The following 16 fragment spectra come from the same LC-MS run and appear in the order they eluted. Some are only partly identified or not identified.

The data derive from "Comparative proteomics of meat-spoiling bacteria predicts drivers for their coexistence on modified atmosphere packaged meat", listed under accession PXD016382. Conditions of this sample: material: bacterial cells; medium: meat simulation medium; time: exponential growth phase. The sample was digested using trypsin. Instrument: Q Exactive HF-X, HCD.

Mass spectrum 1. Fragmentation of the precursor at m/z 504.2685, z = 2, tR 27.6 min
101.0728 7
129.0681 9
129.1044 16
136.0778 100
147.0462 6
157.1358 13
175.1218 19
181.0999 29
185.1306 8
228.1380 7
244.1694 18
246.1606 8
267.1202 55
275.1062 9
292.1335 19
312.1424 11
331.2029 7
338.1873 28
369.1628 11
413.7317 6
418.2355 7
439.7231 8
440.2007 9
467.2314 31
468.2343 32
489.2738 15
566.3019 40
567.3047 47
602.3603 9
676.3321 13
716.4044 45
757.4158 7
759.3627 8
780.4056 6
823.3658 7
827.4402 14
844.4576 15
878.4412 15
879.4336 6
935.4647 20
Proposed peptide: YQNLASSPK
Certainty: almost certain
Competing matches: none
What each peak is:
* 101.0728 = Q immonium
* 129.1044 = y1-H2O
* 136.0778 = Y immonium
* 244.1694 = y2
* 275.1062 = b2-NH3
* 292.1335 = b2
* 331.2029 = y3
* 413.7317 = y8-H2O²⁺
* 418.2355 = y4
* 489.2738 = y5
* 602.3603 = y6
* 716.4044 = y7
* 827.4402 = y8-NH3
* 844.4576 = y8

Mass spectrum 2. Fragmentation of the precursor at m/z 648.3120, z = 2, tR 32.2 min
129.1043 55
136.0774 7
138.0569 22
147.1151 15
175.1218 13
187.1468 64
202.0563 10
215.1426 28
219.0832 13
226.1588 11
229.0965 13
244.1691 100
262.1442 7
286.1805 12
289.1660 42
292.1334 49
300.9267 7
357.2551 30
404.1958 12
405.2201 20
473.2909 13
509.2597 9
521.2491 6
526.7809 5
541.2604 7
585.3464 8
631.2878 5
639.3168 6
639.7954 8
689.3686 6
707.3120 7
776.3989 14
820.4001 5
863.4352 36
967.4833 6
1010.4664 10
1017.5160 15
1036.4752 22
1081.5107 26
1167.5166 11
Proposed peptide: KMSELADQMDK
Certainty: highly likely
Competing matches: none
What each peak is:
* 129.1043 = y1-H2O
* 147.1151 = y1
* 262.1442 = y2
* 521.2491 = y4
* 639.3168 = precursor-H2O²⁺
* 639.7954 = precursor-NH3²⁺
* 707.3120 = y6
* 820.4001 = y7
* 1036.4752 = y9
* 1167.5166 = y10

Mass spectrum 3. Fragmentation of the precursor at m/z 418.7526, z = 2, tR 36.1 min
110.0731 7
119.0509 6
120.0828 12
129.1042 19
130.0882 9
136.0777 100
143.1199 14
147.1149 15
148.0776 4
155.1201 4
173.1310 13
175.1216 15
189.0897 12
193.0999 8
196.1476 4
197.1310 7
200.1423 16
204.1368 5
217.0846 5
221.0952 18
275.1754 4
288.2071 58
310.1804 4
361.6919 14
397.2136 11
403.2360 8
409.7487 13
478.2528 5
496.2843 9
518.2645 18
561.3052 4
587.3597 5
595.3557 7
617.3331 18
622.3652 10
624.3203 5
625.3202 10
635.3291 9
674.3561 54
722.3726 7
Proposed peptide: QLVVSYK
Certainty: almost certain
Competing matches: none
What each peak is:
* 129.1042 = y1-H2O
* 130.0882 = y1-NH3
* 136.0777 = Y immonium
* 147.1149 = y1
* 310.1804 = y2
* 397.2136 = y3
* 409.7487 = precursor-H2O²⁺
* 496.2843 = y4
* 595.3557 = y5

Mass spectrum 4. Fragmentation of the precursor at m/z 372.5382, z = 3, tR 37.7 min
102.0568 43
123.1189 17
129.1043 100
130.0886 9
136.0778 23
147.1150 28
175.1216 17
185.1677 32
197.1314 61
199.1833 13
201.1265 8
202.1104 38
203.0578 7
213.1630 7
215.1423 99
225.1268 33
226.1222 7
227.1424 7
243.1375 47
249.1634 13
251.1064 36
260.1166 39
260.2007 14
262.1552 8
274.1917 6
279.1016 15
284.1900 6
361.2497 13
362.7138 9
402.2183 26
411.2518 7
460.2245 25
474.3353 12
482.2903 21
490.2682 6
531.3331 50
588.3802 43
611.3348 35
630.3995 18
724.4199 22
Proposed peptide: IDYLEAHVR
Certainty: highly likely
Competing matches: none
What each peak is:
* 102.0568 = E immonium
* 136.0778 = Y immonium
* 175.1216 = y1
* 201.1265 = a2
* 274.1917 = y2
* 362.7138 = y6²⁺
* 411.2518 = y3
* 482.2903 = y4
* 611.3348 = y5
* 724.4199 = y6

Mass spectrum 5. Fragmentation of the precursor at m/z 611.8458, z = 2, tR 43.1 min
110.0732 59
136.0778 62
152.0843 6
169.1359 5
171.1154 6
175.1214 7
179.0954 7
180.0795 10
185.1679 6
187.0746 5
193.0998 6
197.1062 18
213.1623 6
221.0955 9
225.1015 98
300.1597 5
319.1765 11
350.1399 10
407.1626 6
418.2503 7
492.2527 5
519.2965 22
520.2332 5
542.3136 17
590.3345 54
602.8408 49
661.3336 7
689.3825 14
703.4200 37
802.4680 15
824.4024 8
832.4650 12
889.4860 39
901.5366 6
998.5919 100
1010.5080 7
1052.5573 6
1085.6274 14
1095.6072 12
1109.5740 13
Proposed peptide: HSPVLFPNVGR
Certainty: almost certain
Competing matches: none
What each peak is:
* 110.0732 = H immonium
* 175.1214 = y1
* 185.1679 = internal-VL-CO
* 197.1062 = a2
* 213.1623 = internal-VL
* 225.1015 = b2
* 542.3136 = y5
* 602.8408 = precursor-H2O²⁺
* 689.3825 = y6
* 802.4680 = y7
* 901.5366 = y8
* 998.5919 = y9
* 1085.6274 = y10
Probably mixed in: LGYGEIATVSGR, charge 2, m/z 611.83; its peaks: b2 171.1154, y3 319.1765, y5 519.2965, y6 590.3345, y7 703.4200, y8 832.4650, y9 889.4860, y10 1052.5573, y11 1109.5740

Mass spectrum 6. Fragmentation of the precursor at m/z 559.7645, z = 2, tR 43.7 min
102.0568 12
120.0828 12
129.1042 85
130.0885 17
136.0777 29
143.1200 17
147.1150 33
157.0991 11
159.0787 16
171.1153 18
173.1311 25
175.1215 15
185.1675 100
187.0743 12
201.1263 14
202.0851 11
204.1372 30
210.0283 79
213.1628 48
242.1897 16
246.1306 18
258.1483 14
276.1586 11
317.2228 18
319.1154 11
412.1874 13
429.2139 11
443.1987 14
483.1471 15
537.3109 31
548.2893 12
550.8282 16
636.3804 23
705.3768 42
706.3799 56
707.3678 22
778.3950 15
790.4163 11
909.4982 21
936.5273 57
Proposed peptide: C[Carbamidomethyl]LM[Oxidation]LGYSMK
Certainty: about even
Competing matches: C[Carbamidomethyl]LMLGYSM[Oxidation]K, less likely
The site of the modification is ambiguous.
What each peak is (first sequence):
* 130.0885 = y1-NH3
* 136.0777 = Y immonium
* 147.1150 = y1
* 246.1306 = a2

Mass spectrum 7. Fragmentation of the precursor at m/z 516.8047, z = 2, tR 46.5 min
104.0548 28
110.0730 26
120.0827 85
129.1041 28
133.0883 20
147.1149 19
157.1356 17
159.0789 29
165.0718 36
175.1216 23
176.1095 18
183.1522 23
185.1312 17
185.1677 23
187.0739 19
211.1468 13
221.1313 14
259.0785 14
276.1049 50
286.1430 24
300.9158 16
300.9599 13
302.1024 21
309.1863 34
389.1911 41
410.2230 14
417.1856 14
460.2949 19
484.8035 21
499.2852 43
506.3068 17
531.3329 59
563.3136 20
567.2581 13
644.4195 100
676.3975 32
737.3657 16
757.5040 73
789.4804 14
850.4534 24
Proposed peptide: M[Oxidation]QILAALTR
Certainty: almost certain
Competing matches: none
What each peak is:
* 104.0548 = M immonium
* 175.1216 = y1
* 259.0785 = b2-NH3
* 276.1049 = b2
* 389.1911 = b3
* 460.2949 = y4
* 484.8035 = precursor-CH4SO²⁺
* 531.3329 = y5
* 644.4195 = y6
* 757.5040 = y7

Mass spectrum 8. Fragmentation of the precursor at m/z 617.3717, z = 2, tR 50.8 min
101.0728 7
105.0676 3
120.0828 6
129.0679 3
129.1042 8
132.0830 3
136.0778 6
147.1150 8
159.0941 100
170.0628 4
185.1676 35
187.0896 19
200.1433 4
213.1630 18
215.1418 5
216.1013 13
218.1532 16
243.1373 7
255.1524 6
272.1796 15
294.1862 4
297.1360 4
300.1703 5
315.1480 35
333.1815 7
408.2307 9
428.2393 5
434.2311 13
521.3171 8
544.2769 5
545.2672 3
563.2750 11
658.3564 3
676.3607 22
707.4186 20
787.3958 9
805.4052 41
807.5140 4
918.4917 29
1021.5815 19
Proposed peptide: VLSQVSVINFK
Certainty: almost certain
Competing matches: none
What each peak is:
* 101.0728 = Q immonium
* 120.0828 = F immonium
* 129.1042 = y1-H2O
* 147.1150 = y1
* 185.1676 = a2
* 213.1630 = b2
* 294.1862 = y2
* 408.2307 = y3
* 521.3171 = y4
* 707.4186 = y6
* 1021.5815 = y9
Probably mixed in: GAWLELETDAK, charge 2, m/z 616.82; its peaks: b2 129.0679, y2 218.1532, b3 315.1480, y3 333.1815, y4 434.2311, y5 563.2750, y6 676.3607, y7 805.4052, y8 918.4917

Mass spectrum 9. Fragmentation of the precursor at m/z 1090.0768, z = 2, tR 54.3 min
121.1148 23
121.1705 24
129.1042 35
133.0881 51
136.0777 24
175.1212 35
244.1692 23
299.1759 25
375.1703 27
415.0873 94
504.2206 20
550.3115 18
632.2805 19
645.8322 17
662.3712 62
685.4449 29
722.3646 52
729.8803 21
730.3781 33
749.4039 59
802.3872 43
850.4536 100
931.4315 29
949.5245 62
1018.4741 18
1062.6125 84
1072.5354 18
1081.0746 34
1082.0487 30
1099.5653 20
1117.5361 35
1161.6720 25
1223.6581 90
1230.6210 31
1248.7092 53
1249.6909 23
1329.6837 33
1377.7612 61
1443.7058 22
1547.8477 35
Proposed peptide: KMDEQGIESVLVTSPYNLR
Certainty: almost certain
Competing matches: none
What each peak is:
* 136.0777 = Y immonium
* 175.1212 = y1
* 299.1759 = internal-QGI
* 375.1703 = b3
* 504.2206 = b4
* 632.2805 = b5
* 662.3712 = y5
* 749.4039 = y6
* 802.3872 = b7
* 850.4536 = y7
* 931.4315 = b8
* 949.5245 = y8
* 1018.4741 = b9
* 1062.6125 = y9
* 1081.0746 = precursor-H2O²⁺
* 1117.5361 = b10
* 1161.6720 = y10
* 1230.6210 = b11
* 1248.7092 = y11
* 1329.6837 = b12
* 1377.7612 = y12

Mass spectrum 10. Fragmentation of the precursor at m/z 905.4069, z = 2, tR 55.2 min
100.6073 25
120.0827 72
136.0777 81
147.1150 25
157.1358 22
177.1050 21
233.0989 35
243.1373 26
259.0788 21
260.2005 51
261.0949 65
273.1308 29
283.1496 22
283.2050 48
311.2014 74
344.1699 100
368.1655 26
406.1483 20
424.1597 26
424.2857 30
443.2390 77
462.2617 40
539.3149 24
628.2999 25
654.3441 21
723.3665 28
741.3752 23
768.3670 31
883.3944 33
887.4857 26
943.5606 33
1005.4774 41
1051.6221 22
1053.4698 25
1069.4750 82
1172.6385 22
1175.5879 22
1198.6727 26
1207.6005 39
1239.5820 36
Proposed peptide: EMYFGIWDGM[Oxidation]SSTAAK
Certainty: highly likely
Competing matches: none
What each peak is:
* 120.0827 = F immonium
* 136.0777 = Y immonium
* 147.1150 = y1
* 233.0989 = a2
* 261.0949 = b2
* 368.1655 = internal-YFG
* 406.1483 = b3-H2O
* 424.1597 = b3
* 768.3670 = y8
* 883.3944 = y9
* 1005.4774 = y10-CH4SO
* 1069.4750 = y10
* 1175.5879 = y12-CH4SO
* 1239.5820 = y12

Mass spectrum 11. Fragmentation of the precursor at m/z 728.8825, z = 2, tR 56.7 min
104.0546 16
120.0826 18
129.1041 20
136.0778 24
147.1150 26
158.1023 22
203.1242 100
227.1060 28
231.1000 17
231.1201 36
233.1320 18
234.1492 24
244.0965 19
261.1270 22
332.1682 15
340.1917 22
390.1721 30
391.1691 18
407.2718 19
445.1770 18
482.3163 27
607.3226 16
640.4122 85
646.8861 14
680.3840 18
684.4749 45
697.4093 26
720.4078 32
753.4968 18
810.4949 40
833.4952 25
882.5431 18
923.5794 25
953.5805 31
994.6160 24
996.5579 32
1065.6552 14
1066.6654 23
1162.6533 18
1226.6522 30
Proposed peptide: MVTEYLLM[Oxidation]EAIK
Certainty: almost certain
Competing matches: none
What each peak is:
* 104.0546 = M immonium
* 129.1041 = y1-H2O
* 136.0778 = Y immonium
* 147.1150 = y1
* 203.1242 = a2
* 231.1201 = b2
* 332.1682 = b3
* 607.3226 = y5
* 720.4078 = y6
* 833.4952 = y7
* 996.5579 = y8
* 1162.6533 = y10-CH4SO
* 1226.6522 = y10
Probably mixed in: QDFAAILTNPPIR, charge 2, m/z 728.41; its peaks: b2 244.0965, b3 391.1691, y4 482.3163, y6 697.4093, y7 810.4949, y8 923.5794, y9 994.6160, y10 1065.6552

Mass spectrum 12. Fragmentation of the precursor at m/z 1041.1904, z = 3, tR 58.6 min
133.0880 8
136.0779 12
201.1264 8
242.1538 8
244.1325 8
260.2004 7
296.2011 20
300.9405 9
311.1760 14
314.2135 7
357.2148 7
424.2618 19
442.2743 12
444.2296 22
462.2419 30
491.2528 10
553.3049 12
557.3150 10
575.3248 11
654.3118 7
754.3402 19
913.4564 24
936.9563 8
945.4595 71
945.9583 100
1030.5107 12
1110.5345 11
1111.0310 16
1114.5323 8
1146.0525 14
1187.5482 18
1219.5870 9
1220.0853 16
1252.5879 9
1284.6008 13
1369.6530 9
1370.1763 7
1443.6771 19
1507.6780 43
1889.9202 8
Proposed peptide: LSLAGLEFAC[Carbamidomethyl]GIPGSVGGALHM[Oxidation]NAGAYGGETK
Certainty: highly likely
Competing matches: none
What each peak is:
* 136.0779 = Y immonium
* 201.1264 = b2
* 242.1538 = internal-LAG
* 244.1325 = internal-GSV
* 296.2011 = b3-H2O
* 314.2135 = b3
* 424.2618 = b5-H2O
* 442.2743 = b5
* 491.2528 = y5
* 654.3118 = y6
* 913.4564 = y20-CH4SO²⁺
* 936.9563 = y20-NH3²⁺
* 945.4595 = y20²⁺
* 945.9583 = y20²⁺ iso1
* 1030.5107 = y22²⁺
* 1110.5345 = y23²⁺
* 1111.0310 = y23²⁺ iso1
* 1146.0525 = y24²⁺
* 1219.5870 = y25²⁺
* 1220.0853 = y25²⁺ iso1
* 1889.9202 = y20

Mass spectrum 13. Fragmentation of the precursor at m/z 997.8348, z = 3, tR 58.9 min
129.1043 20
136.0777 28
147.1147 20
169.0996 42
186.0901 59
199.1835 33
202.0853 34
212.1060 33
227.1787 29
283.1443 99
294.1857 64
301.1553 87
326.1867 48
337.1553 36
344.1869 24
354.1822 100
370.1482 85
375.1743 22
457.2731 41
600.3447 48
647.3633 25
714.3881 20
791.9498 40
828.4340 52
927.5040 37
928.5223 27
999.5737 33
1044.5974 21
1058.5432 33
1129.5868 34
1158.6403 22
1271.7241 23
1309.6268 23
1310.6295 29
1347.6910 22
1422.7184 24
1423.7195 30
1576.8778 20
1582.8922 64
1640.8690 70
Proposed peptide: VYGKPFSYVDITAEYEAMVNNPDIQK
Certainty: highly likely
Competing matches: none
What each peak is:
* 129.1043 = y1-H2O
* 136.0777 = Y immonium
* 147.1147 = y1
* 600.3447 = y5
* 714.3881 = y6
* 828.4340 = y7
* 927.5040 = y8
* 1058.5432 = y9
* 1129.5868 = y10

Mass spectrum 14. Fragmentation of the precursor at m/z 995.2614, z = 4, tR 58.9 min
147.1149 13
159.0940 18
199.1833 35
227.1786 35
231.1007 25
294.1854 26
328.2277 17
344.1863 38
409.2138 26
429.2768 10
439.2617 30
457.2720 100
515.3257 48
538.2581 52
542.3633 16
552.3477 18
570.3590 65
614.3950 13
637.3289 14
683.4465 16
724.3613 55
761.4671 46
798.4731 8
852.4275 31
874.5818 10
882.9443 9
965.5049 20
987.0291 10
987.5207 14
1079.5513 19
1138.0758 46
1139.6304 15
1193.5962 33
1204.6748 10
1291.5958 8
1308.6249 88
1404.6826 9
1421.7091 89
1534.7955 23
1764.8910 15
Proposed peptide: IDKPDANPDNVM[Oxidation]QALTEHGLVPESWGGDTIFVPISAK
Certainty: about even
Competing matches: none
What each peak is:
* 147.1149 = y1
* 159.0940 = W immonium
* 515.3257 = y5
* 614.3950 = y6
* 761.4671 = y7
* 987.0291 = y19²⁺
* 1138.0758 = b21²⁺
* 1204.6748 = y12
Probably mixed in: IITEIIDNNLQSVEDFK, charge 2, m/z 996.04; its peaks: b2 227.1786, y2 294.1854, b3 328.2277, y3 409.2138, b4 457.2720, y4 538.2581, b5 570.3590, y5 637.3289, b6 683.4465, y6 724.3613, b7 798.4731, y7 852.4275, y8 965.5049, y9 1079.5513, y10 1193.5962, y11 1308.6249, y12 1421.7091, y13 1534.7955, y15 1764.8910

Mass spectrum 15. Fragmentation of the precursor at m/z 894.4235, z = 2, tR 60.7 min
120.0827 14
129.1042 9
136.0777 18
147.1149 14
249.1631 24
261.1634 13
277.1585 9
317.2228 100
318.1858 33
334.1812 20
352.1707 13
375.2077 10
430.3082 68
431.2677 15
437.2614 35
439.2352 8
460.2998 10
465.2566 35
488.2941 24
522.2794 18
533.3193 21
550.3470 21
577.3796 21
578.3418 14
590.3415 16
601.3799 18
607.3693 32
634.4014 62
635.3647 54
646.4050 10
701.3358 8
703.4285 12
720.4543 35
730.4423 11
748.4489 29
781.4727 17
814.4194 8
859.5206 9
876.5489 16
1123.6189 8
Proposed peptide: YLGMTNFM[Oxidation]LFDTYR
Certainty: more likely than not
Competing matches: YLGM[Oxidation]TNFMLFDTYR, less likely
The site of the modification is ambiguous.
What each peak is (first sequence):
* 120.0827 = F immonium
* 136.0777 = Y immonium
* 249.1631 = a2
* 277.1585 = b2
* 334.1812 = b3
* 439.2352 = y3
* 701.3358 = y5
* 814.4194 = y6

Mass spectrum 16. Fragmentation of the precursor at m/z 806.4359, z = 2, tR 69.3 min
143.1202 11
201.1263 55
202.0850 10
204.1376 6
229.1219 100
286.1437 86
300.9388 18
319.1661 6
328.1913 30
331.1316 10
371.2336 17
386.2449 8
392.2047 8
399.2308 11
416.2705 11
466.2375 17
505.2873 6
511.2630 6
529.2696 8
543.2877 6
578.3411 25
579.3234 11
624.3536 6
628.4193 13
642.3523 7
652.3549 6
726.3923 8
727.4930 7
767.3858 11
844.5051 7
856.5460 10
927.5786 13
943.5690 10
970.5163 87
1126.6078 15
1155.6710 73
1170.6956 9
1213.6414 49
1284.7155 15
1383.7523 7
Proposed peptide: DLGISGVPFFLFDGK
Certainty: almost certain
Competing matches: none
What each peak is:
* 201.1263 = a2
* 204.1376 = y2
* 229.1219 = b2
* 286.1437 = b3
* 319.1661 = y3
* 371.2336 = a4
* 392.2047 = internal-PFF
* 399.2308 = b4
* 466.2375 = y4
* 505.2873 = internal-PFFL
* 543.2877 = b6
* 579.3234 = y5
* 642.3523 = b7
* 652.3549 = internal-PFFLF
* 726.3923 = y6
* 767.3858 = internal-PFFLFD
* 970.5163 = y8
* 1126.6078 = y10
* 1213.6414 = y11
* 1383.7523 = y13